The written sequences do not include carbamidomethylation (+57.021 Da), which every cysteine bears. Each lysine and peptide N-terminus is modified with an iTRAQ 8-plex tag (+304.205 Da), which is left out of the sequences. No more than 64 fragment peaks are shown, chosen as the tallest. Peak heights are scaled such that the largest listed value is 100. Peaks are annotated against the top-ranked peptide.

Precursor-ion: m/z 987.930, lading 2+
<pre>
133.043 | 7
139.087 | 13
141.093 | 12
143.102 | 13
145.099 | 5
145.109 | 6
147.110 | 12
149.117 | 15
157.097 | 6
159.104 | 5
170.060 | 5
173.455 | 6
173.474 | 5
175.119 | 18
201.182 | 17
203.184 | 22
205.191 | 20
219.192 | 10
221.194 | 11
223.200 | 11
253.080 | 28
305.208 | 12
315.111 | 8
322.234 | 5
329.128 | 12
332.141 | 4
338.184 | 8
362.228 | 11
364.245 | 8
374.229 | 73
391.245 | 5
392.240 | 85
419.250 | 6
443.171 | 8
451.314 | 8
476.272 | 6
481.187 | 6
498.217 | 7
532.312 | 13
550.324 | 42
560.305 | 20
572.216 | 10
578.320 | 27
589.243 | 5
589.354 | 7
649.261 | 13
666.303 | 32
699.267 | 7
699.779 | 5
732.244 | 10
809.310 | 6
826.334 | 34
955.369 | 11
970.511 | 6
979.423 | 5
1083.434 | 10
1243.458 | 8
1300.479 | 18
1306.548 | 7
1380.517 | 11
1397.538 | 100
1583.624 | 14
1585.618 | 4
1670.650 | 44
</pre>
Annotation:
175.119 → y1
338.184 → y2
498.217 → y3
666.303 → y5
826.334 → y6
955.369 → y7
1083.434 → y8
1243.458 → y9
1300.479 → y10
1397.538 → y11
699.267 → y11^2
1583.624 → y12
392.240 → b1
578.320 → b2
481.187 → y3-NH3
809.310 → y6-NH3
1380.517 → y11-NH3
560.305 → b2-H2O
364.245 → a1
550.324 → a2
979.423 → p-NH3^2
315.111 → internal PGC
329.128 → internal CPA
443.171 → internal PGCQ
572.216 → internal PGCQE
732.244 → internal PGCQEC
133.043 → immonium C(cam)
Proposed peptide: SWPGCQECPACYR
Confidence: confident
Mods: only the fixed ones
Monoisotopic mass: 1973.8489 Da
Intensity explained: 54%
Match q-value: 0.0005

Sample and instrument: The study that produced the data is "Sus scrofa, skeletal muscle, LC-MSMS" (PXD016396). The sample originates from Sus scrofa domesticus. Sample conditions: run type: fraction series; strain: Duroc x Landrace x Large White crossbred; material: longissimus dorsi skeletal muscle; multiplexed diets: control (1.31% lysine), lysine deficiency (0.83% lysine), lysine rescue, pooled reference; fraction: 14. The protease used was trypsin. MS/MS on Orbitrap Fusion, fragmentation by HCD.